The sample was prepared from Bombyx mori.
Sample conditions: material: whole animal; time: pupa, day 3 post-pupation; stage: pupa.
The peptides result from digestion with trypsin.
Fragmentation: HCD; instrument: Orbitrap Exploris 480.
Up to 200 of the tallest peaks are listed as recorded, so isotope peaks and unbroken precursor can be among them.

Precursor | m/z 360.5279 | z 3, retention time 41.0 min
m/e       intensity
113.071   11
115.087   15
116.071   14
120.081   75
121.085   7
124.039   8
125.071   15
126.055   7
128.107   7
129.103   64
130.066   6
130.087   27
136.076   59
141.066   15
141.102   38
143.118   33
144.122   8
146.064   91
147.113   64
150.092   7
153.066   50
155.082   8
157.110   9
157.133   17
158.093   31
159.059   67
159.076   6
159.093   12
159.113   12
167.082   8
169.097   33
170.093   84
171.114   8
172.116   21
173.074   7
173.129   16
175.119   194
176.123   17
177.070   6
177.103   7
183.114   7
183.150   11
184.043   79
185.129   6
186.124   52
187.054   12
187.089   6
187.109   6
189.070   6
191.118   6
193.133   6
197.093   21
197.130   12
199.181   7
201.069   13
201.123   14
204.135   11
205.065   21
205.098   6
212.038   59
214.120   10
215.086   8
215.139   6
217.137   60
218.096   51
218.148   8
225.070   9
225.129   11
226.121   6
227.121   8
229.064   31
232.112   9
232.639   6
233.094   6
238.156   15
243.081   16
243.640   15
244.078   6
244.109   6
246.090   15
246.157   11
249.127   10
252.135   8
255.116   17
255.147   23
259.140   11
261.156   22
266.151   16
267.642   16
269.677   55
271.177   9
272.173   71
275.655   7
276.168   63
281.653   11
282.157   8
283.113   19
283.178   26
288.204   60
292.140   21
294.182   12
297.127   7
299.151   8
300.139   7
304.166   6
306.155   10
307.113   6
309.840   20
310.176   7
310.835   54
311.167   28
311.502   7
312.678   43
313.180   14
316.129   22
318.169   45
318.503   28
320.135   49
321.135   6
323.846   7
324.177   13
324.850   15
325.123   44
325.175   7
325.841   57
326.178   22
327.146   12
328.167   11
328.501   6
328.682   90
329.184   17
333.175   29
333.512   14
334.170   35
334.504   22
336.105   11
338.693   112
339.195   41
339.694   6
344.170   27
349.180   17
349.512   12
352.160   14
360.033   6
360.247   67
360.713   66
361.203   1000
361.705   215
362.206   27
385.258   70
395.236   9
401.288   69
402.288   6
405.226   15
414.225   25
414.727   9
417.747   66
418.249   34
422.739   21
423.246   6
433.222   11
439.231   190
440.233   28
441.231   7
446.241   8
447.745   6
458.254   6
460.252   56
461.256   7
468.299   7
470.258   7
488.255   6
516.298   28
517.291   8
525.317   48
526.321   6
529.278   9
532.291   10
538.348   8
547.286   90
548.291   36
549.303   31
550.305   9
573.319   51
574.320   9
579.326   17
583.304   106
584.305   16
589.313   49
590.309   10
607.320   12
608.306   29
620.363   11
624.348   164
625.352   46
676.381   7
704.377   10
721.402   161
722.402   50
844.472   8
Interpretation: NMLPK[+57.0215]YTR (confidence 0.90)
Chemical formula: C47H78N14O13S | Precursor mass error: +2.3 ppm | Bond coverage: 6 of 7 | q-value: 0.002 | Neutral mass: 1078.562 Da | Order taken from the database: N1-M2
Annotated peaks: 175.12 y1; 439.23 y3; 624.35 y4; 721.40 y5; 547.29 internal PK[+57.0215]YT; 417.75 y6²⁺; 276.17 y2; 136.08 immonium Y; 218.10 a2; 722.40 y5 M+1; 625.35 y4 M+1; 312.68 y4²⁺; 548.29 internal PK[+57.0215]YT M+1; 418.25 y6²⁺ M+1; 158.09 y1-NH3; 229.06 b2-NH3; 440.23 y3 M+1; 176.12 y1 M+1; 246.09 b2; 313.18 y4²⁺ M+1; 607.32 y4-NH3; 259.14 y2-NH3; 704.38 y5-NH3; 157.11 y1-H2O; 446.24 internal PK[+57.0215]Y; 304.17 y4-NH3²⁺